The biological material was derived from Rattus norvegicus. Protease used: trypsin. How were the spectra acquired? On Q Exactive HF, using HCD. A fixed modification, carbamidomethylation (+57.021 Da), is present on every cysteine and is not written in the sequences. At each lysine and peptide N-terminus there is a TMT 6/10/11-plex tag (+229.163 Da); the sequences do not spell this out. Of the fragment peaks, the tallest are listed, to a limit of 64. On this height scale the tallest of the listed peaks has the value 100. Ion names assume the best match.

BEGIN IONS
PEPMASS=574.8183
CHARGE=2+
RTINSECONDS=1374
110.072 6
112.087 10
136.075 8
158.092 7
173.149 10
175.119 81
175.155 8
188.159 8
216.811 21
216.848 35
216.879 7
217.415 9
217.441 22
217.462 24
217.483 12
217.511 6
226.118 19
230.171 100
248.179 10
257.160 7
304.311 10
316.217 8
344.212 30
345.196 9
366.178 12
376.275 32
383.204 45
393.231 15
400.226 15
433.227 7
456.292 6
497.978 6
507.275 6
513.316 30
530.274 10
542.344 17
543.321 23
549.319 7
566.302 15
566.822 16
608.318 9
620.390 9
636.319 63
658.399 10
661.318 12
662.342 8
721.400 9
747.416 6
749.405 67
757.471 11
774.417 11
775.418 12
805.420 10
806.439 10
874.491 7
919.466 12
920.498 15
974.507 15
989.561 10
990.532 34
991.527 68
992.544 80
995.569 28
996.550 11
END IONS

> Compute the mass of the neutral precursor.
Mass (neutral) 1147.622 Da, computed as (m/z − 1.00728) × 2.

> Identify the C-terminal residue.
Arginine [R].

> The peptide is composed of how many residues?
Residues: 7.

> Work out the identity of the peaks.
immonium R-NH3: 112.087
immonium Y: 136.075
y1-NH3: 158.092
y1: 175.119
cleaved tag: 230.171
y4++: 257.160
a1: 316.217
b1: 344.212
y3-NH3: 383.204
y3: 400.226
b2: 507.275
y4: 513.316
parent-NH3++: 566.302
a3: 608.318
b3: 636.319
b4: 749.405
y6: 805.420
b6: 974.507

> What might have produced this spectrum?
NYELPQR, probability 0.95